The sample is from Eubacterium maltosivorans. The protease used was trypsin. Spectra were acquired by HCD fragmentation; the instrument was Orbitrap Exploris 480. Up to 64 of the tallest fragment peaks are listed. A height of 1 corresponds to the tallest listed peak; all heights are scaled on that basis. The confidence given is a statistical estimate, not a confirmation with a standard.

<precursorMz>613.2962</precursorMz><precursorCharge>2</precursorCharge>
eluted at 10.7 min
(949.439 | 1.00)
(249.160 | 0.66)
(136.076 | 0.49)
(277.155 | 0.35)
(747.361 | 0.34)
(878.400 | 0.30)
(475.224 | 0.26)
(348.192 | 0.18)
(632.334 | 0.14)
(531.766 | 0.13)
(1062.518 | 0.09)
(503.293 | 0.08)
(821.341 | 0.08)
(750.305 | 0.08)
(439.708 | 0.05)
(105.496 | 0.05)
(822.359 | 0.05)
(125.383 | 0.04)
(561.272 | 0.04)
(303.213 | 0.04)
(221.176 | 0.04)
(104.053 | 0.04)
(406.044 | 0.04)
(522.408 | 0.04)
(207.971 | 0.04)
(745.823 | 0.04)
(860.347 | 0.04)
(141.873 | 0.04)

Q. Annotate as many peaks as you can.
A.
303.213,y2
503.293,y4
632.334,y5
747.361,y6
878.400,y7
439.708,y7^2+
949.439,y8
475.224,y8^2+
1062.518,y9
531.766,y9^2+
277.155,b2
348.192,b3
249.160,a2
104.053,immonium M
136.076,immonium Y

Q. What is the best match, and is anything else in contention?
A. YLAMDEAERK
Assignment confidence: high
Not ruled out: none

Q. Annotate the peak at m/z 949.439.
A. m/z 949.439 is assigned as y8, that is, the last 8 residues (AMDEAERK), charge 1+.